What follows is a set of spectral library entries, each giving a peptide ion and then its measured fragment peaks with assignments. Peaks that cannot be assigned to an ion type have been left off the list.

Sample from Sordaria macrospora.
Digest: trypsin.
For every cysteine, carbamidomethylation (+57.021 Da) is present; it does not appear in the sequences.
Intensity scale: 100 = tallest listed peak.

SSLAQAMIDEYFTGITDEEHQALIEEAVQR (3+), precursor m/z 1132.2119
[2593.195,100.00] <y22+>
[2706.296,66.21] <y23+>
[2186.073,46.14] <y19+>
[1937.962,45.85] <y17+>
[1419.646,41.26] <y24++ isotope>
[270.145,33.35] <b3-H2O+>
[1028.576,33.11] <y9+>
[731.368,32.54] <y6+>
[1293.695,29.57] <y11+>
[1156.629,28.10] <y10+>
[1767.852,24.24] <y15+>
[3019.371,23.61] <y26-NH3+>
[359.192,20.85] <b4+>
[844.454,20.45] <y7+>
[1551.777,18.88] <y13+>
[288.155,18.25] <b3+>
[957.542,17.26] <y8+>
[602.323,14.14] <y5+>
[558.288,13.60] <b6+>
[1419.154,12.71] <y24++>
[1020.012,12.66] <y18++>
[1666.807,12.18] <y14+>
[473.283,10.86] <y4+>
[1422.738,10.08] <y12+>
[540.278,9.38] <b6-H2O+>
[1175.089,9.03] <y20++>
[884.429,8.08] <y15++>
[2819.293,7.90] <y24-H2O+>
[689.327,7.78] <b7+>
[487.249,7.12] <b5+>
Assignment confidence: very strong

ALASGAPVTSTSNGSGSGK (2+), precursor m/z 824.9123
[1178.566,100.00] <y13+>
[982.444,25.98] <y11+>
[589.784,11.31] <y13++>
[129.102,11.10] <y1-H2O+>
[881.394,10.69] <y10+>
[453.243,10.22] <b6-H2O+>
[1160.560,10.05] <y13-H2O+>
[185.129,9.48] <b2+>
[443.260,8.39] <a6+>
[400.218,8.23] <b5+>
[471.256,8.11] <b6+>
[287.135,7.73] <internal-ASGA>
[1306.622,7.52] <y15+>
[157.134,7.21] <a2+>
[382.206,6.25] <b5-H2O+>
[1393.662,6.02] <y16+>
[794.361,5.91] <y9+>
[693.318,5.79] <y8+>
[1081.509,5.61] <y12+>
[1249.608,5.57] <y14+>
[1161.533,5.50] <y13-NH3+>
[169.134,4.75] <internal-PV-CO>
[256.165,4.01] <b3+>
[216.097,3.83] <internal-ASG>
[492.241,3.48] <y6+>
[606.281,3.34] <y7+>
[197.128,3.16] <internal-PV>
Assignment confidence: very strong

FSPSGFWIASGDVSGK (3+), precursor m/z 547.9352
[720.356,100.00] <y8+>
[120.081,70.17] <immonium F>
[649.312,63.33] <y7+>
[159.091,41.36] <immonium W>
[291.166,40.11] <y3+>
[562.283,28.32] <y6+>
[207.113,27.71] <a2+>
[809.362,25.02] <b7+>
[390.235,24.57] <y4+>
[575.261,23.27] <internal-PSGFW>
[235.108,18.41] <b2+>
[389.180,15.36] <internal-PSGF>
[791.349,14.55] <b7-H2O+>
[833.437,13.99] <y9+>
[702.339,13.60] <y8-H2O+>
[623.281,12.73] <b6+>
[129.102,12.00] <y1-H2O+>
[204.134,11.80] <y2+>
[688.344,10.28] <internal-PSGFWI>
[147.113,9.53] <y1+>
[605.271,9.15] <b6-H2O+>
[260.088,8.56] <internal-SGD>
[242.114,7.98] <internal-PSG>
[505.265,7.37] <y5+>
[781.366,7.28] <a7+>
[331.125,6.50] <internal-ASGD>
[185.091,5.64] <internal-SP>
Assignment confidence: very strong

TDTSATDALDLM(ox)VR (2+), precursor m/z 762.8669
[1049.523,100.00] <y9+>
[985.532,77.83] <y9-CH4SO+>
[948.481,69.29] <y8+>
[217.082,60.50] <b2+>
[833.454,55.96] <y7+>
[649.333,53.42] <y5+>
[1120.569,46.31] <y10+>
[884.483,39.62] <y8-CH4SO+>
[769.458,39.18] <y7-CH4SO+>
[534.307,34.16] <y4+>
[1056.567,29.83] <y10-CH4SO+>
[1207.601,29.76] <y11+>
[458.187,26.90] <b5-H2O+>
[1143.601,22.92] <y11-CH4SO+>
[585.336,22.13] <y5-CH4SO+>
[189.087,21.75] <a2+>
[387.149,19.78] <b4-H2O+>
[470.309,19.41] <y4-CH4SO+>
[300.119,18.47] <b3-H2O+>
[698.423,17.85] <y6-CH4SO+>
[318.129,17.69] <b3+>
[175.119,17.14] <y1+>
[476.199,14.64] <b5+>
[421.222,12.74] <y3+>
[274.187,8.76] <y2+>
Assignment confidence: very strong

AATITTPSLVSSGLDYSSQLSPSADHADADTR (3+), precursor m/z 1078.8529
[1339.108,100.00] <y26++ isotope>
[1155.505,75.39] <y11+>
[276.167,59.96] <y2+>
[1242.539,54.74] <y12+>
[1338.618,51.22] <y26++>
[2777.250,43.38] <y27+>
[785.352,33.52] <y7+>
[244.129,31.18] <b3+>
[1820.811,29.83] <y17+>
[339.203,20.32] <b4-H2O+>
[541.298,19.18] <b6-H2O+>
[462.231,17.86] <y4+>
[298.176,16.71] <internal-PSL>
[1657.734,14.81] <y16+>
[2105.936,13.95] <y20+>
[1570.701,12.99] <y15+>
[1330.123,11.65] <y26-NH3++>
[440.250,10.23] <b5-H2O+>
[900.378,10.02] <y8+>
[648.297,9.32] <y6+>
[577.255,8.95] <y5+>
[1140.514,8.34] <y22++>
[1483.674,7.30] <y14+>
Assignment confidence: very strong